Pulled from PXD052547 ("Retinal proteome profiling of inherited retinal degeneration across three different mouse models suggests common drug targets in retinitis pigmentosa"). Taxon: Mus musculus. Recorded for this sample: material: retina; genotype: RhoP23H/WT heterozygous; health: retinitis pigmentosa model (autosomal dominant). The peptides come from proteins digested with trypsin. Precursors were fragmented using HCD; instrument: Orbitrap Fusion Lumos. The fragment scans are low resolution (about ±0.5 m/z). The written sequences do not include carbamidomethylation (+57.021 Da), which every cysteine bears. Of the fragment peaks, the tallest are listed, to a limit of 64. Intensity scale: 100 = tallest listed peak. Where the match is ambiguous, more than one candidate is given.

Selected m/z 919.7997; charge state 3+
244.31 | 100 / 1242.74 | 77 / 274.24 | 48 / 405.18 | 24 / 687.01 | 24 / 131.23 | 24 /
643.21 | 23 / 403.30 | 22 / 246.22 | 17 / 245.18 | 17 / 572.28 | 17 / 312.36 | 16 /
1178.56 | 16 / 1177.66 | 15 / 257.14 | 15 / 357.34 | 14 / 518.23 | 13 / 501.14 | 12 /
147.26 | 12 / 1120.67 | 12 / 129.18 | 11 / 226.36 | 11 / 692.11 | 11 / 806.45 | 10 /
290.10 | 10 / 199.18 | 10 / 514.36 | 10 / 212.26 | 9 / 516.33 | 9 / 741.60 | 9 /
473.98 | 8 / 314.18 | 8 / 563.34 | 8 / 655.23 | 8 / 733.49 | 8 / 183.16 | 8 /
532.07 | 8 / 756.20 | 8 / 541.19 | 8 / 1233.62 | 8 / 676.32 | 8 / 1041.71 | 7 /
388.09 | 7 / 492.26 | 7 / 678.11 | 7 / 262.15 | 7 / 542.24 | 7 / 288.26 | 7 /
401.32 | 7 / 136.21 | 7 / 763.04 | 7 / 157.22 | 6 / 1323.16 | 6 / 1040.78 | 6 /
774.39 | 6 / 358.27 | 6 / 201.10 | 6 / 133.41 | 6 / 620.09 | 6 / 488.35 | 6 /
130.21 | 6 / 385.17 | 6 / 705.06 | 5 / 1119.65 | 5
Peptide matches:
1. ICEDSAEILDSDVLDRPLN[Deamidated]IMIPK 45%
2. ICEDSAEILDSDVLDRPLNIMIPK as its M+1 isotope 35%
Peak annotations (first sequence): 129.18 (y1-H2O+), 147.26 (y1+), 226.36 (y2-H2O+), 244.31 (y2+), 246.22 (a2+), 274.24 (b2+), 357.34 (y3+), 385.17 (b3-H2O+), 403.30 (b3+), 488.35 (y4+), 516.33 (b9++), 518.23 (b4+), 676.32 (b6+), 763.04 (y13++), 806.45 (y14++), 1041.71 (y18++), 1120.67 (y20++), 1178.56 (y21++), 1233.62 (b11+), 1242.74 (y22++)